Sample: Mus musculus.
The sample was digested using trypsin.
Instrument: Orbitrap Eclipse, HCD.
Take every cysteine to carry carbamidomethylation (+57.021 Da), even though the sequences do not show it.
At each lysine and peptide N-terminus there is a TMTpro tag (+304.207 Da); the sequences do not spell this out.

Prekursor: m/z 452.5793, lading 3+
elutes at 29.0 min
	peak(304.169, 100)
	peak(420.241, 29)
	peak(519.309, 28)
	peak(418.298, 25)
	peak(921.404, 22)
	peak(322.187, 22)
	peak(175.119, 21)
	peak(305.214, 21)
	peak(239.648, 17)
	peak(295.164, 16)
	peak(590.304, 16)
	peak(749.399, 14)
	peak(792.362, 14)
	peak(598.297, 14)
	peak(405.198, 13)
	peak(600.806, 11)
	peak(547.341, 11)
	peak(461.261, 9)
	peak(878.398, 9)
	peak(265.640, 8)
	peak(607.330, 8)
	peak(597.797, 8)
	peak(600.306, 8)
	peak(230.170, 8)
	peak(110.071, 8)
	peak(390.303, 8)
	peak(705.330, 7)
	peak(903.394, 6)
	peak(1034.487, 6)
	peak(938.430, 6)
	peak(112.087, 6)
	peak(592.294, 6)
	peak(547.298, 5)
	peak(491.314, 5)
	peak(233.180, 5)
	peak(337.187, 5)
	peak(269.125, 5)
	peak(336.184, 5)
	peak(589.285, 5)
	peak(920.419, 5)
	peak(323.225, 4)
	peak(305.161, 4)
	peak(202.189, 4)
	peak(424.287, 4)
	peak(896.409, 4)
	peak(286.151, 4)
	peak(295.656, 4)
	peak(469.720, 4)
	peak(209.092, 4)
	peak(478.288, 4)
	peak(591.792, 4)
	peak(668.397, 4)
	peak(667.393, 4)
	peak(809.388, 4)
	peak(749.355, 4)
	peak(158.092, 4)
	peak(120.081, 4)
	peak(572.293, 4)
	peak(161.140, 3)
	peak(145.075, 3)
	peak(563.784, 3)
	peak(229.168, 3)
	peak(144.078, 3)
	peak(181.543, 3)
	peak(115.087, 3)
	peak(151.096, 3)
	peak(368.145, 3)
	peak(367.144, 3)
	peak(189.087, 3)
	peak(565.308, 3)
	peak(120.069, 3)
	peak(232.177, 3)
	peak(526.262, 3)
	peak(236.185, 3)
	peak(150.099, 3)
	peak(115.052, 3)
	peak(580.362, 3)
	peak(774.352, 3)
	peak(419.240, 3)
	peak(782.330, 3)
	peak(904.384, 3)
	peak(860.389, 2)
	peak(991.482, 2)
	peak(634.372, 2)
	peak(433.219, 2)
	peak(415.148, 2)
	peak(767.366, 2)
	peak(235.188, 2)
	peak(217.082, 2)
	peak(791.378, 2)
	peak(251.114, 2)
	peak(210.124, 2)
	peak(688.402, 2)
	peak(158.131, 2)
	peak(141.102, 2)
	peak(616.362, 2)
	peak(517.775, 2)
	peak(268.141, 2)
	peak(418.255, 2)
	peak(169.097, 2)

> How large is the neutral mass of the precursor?
Taking the proton mass 1.00728 off the m/z and then multiplying by 3 gives 1354.716 Da.

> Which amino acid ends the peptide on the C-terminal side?
Arginine [R].

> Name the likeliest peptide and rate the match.
1. LESDERFR (prob. 99%)

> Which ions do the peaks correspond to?
304.17 [y4++], 418.30 [b1+], 921.40 [y7-NH3+], 322.19 [y2+], 175.12 [y1+], 305.21 [tag ion], 239.65 [y3++], 295.16 [y4-H2O++], 590.30 [y4-NH3+], 749.40 [b4+], 792.36 [y6-NH3+], 405.20 [y6++], 547.34 [b2+], 461.26 [y3-NH3+], 607.33 [y4+], 390.30 [a1+], 705.33 [y5-NH3+], 938.43 [y7+], 112.09 [immonium R-NH3], 920.42 [y7-H2O+], 305.16 [y2-NH3+], 286.15 [internal-ER], 295.66 [y4-NH3++], 469.72 [y7++], 478.29 [y3+], 809.39 [y6+], 158.09 [y1-NH3+], 120.08 [immonium F], 189.09 [internal-ES-CO], 634.37 [b3+], 433.22 [internal-ERF], 217.08 [internal-ES], 791.38 [y6-H2O+], 616.36 [b3-H2O+], 517.78 [b6++], 268.14 [internal-ER-H2O]

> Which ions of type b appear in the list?
b1, b2, b3, b4 and b6.

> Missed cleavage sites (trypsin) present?
Missed sites: 1, after R6.

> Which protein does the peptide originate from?
Peroxiredoxin-4 (Prdx4, O08807), residues 41 to 48.